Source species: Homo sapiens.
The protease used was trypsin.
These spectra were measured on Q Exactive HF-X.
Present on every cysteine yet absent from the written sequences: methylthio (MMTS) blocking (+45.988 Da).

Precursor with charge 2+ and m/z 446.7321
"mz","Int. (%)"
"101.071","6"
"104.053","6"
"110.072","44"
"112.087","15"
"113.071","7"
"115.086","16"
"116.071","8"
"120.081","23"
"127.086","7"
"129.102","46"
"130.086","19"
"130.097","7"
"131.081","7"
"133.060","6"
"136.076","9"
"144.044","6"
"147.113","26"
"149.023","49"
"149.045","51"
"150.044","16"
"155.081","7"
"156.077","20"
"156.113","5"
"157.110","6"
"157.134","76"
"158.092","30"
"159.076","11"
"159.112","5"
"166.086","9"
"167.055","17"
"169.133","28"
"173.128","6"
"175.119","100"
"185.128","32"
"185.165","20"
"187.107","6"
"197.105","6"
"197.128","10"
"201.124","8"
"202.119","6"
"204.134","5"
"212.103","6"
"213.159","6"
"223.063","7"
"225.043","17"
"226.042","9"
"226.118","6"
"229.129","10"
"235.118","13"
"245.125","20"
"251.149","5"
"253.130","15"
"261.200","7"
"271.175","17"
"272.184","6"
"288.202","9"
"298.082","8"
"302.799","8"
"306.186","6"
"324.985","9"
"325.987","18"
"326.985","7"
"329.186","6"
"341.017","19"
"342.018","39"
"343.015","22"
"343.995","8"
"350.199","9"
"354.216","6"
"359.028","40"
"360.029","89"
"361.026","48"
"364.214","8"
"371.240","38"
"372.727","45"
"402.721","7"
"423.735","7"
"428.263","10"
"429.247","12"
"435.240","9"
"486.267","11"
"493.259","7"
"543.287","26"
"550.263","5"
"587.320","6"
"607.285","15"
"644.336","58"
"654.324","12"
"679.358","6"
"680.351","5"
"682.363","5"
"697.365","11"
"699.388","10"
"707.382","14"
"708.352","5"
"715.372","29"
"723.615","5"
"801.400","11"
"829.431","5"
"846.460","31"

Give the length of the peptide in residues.
Number of residues: 8.

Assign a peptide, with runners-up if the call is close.
LATGDM[+15.9949]LR, 0.99

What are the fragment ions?
m/z 175.119: y1
m/z 157.134: a2
m/z 644.336: y6-64
m/z 371.240: y3-64
m/z 185.128: b2
m/z 158.092: y1-17
m/z 715.372: y7-64
m/z 543.287: y5-64
m/z 271.175: y2-17
m/z 112.087: Imm-R-17
m/z 607.285: y5
m/z 486.267: y4-64
m/z 435.240: y3
m/z 288.202: y2
m/z 104.053: Imm-M
m/z 550.263: y4

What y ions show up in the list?
y1, y2, y3, y4 and y5.

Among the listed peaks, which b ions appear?
b2.

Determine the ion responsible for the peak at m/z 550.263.
m/z 550.263 is y4: the last 4 residues (DMLR), charge 1+.

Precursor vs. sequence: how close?
From the calculated m/z, 446.7315, an error of +1.4 ppm follows.